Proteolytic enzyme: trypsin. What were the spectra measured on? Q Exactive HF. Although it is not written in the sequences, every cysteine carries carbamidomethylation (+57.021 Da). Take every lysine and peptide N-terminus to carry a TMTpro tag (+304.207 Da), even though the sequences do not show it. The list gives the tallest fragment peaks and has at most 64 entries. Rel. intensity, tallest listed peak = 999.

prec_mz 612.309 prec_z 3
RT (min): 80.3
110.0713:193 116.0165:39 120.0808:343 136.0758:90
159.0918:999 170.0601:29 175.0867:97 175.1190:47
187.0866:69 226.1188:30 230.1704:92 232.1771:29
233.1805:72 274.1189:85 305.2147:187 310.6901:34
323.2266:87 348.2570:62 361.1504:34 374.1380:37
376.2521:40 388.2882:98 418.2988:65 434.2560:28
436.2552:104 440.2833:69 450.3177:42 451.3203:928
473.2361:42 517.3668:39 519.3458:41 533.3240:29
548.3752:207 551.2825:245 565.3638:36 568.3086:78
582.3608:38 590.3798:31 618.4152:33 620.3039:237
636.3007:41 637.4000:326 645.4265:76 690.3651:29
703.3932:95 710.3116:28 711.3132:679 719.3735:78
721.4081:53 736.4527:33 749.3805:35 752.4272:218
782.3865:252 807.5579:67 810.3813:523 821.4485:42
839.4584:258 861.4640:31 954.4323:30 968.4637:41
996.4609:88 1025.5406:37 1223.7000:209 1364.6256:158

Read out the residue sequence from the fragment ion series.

A neutral mass of 1833.905 Da follows from the precursor at m/z 612.309 with charge 3+.

Stepping through the y ions from the C-terminus, beginning from water plus a proton (19.018):
y1 451.3203: +432.3025 = K(+304.21)
y2 637.4000: +186.0797 = W
y3 752.4272: +115.0272 = tentatively D
y4 839.4584: +87.0312 = S
y5 1025.5406: +186.0822 = W
Last y -> MH+ (whole peptide): 809.37 = unidentified residues

b ions: N-terminus first, starting mass one proton (1.007):
b1 436.2552: +435.2479 = M with the terminal +304.21
b2 551.2825: +115.0273 = D
b3 711.3132: +160.0307 = C(+57.02)
b4 810.3813: +99.0681 = V
b5 996.4609: +186.0796 = W

These steps get as far as MDCVWS<115.0272>WK, leaving the gaps open.

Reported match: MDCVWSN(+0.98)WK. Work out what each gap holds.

115.0272: N(+0.98), 115.027 by calculation
The whole peptide comes to 1833.904 Da, against 1833.905 measured.

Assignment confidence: near certain
Marked peaks: 159.0918: Imm-W; 274.1189: int(WS); 305.2147: intact tag; 310.6901: y2-NH3^2+; 436.2552: b1; 451.3203: y1; 551.2825: b2; 637.4000: y2; 711.3132: b3; 752.4272: y3; 782.3865: a4; 810.3813: b4; 821.4485: y4-H2O; 839.4584: y4; 968.4637: a5; 996.4609: b5; 1025.5406: y5